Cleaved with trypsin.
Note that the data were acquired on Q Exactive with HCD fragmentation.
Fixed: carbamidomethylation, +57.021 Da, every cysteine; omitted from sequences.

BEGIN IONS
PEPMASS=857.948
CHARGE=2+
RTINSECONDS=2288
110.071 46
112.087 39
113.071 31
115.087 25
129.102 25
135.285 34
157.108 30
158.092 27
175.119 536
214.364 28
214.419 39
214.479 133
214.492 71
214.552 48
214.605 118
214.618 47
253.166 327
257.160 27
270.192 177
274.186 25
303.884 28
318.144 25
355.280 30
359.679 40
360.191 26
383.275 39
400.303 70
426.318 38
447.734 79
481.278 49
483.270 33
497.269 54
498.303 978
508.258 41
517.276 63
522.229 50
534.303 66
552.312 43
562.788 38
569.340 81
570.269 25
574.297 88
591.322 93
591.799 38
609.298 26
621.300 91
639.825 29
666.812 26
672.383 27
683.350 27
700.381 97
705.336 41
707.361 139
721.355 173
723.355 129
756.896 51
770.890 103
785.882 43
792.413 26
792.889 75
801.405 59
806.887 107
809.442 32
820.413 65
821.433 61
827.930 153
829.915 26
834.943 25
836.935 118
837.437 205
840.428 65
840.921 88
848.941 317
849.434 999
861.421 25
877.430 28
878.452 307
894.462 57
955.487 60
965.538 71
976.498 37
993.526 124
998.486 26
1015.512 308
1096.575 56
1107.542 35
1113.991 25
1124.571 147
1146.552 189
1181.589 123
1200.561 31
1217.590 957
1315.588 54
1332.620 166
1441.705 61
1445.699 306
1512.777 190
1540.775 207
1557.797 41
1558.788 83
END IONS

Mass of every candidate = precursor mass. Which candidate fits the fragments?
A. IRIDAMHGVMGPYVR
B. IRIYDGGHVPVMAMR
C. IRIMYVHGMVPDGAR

IRIDAMHGVMGPYVR (A). Match counts for b and y ions: 34 for A, 10 for B and 10 for C.

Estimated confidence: confident, 99%
Peaks accounted for:
110.071,imm. H
112.087,imm. R-NH3
157.108,y1-H2O
158.092,y1-NH3
175.119,y1
253.166,b2-NH3
257.160,y2-NH3
270.192,b2
274.186,y2
318.144,int(GPY)
355.280,a3
360.191,int(PYV)
383.275,b3
447.734,b8^2+
481.278,b4-NH3
497.269,b9^2+
498.303,b4
508.258,y9^2+
517.276,y4-NH3
534.303,y4
552.312,b5-NH3
562.788,b10^2+
569.340,b5
574.297,y5-NH3
591.322,y5
609.298,y11^2+
639.825,b12^2+
666.812,y12^2+
672.383,a6
683.350,b6-NH3
700.381,b6
705.336,y6-NH3
721.355,b13^2+
723.355,y13^2+
770.890,b14^2+
792.889,y14-NH3^2+
801.405,y14^2+
809.442,a7
820.413,b7-NH3
821.433,y7
837.437,b7
848.941,precursor-H2O^2+
849.434,precursor-NH3^2+
861.421,y8-NH3
877.430,b8-NH3
878.452,y8
894.462,b8
965.538,a9
976.498,b9-NH3
993.526,b9
998.486,y9-NH3
1015.512,y9
1096.575,a10
1107.542,b10-NH3
1124.571,b10
1146.552,y10
1181.589,b11
1200.561,y11-NH3
1217.590,y11
1315.588,y12-NH3
1332.620,y12
1441.705,b13
1445.699,y13
1512.777,a14
1540.775,b14